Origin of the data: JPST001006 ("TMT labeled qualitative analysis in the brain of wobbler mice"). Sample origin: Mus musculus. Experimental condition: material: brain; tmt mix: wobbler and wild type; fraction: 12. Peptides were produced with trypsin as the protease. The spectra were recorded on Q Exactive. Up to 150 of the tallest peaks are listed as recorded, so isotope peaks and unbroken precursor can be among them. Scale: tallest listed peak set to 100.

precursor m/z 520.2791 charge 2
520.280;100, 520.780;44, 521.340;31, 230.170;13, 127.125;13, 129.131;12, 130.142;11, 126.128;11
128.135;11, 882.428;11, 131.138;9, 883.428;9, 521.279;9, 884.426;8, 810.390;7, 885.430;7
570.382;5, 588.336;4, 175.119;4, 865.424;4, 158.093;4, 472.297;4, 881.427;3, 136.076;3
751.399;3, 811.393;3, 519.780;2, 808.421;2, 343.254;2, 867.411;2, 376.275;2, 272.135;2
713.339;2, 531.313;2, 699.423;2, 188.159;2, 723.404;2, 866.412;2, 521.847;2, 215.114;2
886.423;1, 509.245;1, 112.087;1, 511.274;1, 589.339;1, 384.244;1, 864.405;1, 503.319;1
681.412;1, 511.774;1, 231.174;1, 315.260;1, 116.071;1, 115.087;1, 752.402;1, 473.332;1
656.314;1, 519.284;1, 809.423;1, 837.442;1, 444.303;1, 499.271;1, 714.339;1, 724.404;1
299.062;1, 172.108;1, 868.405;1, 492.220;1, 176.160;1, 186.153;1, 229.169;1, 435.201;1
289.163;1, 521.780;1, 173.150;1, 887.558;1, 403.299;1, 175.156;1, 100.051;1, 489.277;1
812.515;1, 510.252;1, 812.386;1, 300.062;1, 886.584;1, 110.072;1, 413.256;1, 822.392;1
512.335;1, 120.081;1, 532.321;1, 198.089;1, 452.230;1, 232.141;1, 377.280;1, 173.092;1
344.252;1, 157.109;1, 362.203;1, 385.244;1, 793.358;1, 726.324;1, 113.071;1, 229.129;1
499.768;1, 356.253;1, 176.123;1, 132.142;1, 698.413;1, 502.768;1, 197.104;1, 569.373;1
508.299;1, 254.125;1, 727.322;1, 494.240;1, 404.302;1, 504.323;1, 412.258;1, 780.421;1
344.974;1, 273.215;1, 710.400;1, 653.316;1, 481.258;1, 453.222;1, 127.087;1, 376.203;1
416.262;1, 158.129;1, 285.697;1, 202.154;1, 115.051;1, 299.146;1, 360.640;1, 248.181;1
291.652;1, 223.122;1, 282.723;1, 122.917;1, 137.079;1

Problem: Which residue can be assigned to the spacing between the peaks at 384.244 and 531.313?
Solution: Observed 147.069, residue mass 147.068, matched to phenylalanine (F).

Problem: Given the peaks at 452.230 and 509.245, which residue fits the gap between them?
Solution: The residue matching the gap of 57.015 is glycine (G), residue mass 57.021.

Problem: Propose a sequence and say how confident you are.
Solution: [TMT6plex]-PGFGYGGR
Probability correct: 99%

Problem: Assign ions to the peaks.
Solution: 112.09: immonium R-NH3; 120.08: immonium F; 126.13: tag reporter; 127.13: tag reporter; 128.14: tag reporter; 129.13: tag reporter; 130.14: tag reporter; 131.14: tag reporter; 132.14: tag reporter isotope; 136.08: immonium Y; 137.08: immonium Y isotope; 157.11: y1-H2O; 158.09: y1-NH3; 175.12: y1; 176.12: y1 isotope; 215.11: y2-NH3; 230.17: whole tag; 231.17: whole tag isotope; 232.14: y2; 272.14: y3-NH3; 289.16: y3; 356.25: a2; 384.24: b2; 385.24: b2 isotope; 435.20: y4-NH3; 452.23: y4; 492.22: y5-NH3; 503.32: a3; 504.32: a3 isotope; 509.25: y5; 510.25: y5 isotope; 511.27: parent-H2O++; 511.77: parent-H2O++ isotope; 520.28: parent++; 520.78: parent++ isotope; 521.28: parent++ 2nd isotope; 521.78: parent++ 3rd isotope; 531.31: b3; 532.32: b3 isotope; 588.34: b4; 589.34: b4 isotope; 656.31: y6; 713.34: y7; 714.34: y7 isotope; 723.40: a5; 724.40: a5 isotope; 751.40: b5; 752.40: b5 isotope; 780.42: a6; 808.42: b6; 809.42: b6 isotope

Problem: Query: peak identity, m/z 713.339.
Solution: It is y7 at m/z 713.339: the last 7 residues (GFGYGGR), charge 1+.

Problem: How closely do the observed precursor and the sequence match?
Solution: Expected m/z 520.2798; deviation -1.3 ppm.

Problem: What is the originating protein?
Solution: Isoform 4 of Myelin basic protein (Mbp, P04370-4), residues 147 to 154; it is shared, with other genes numbering 1.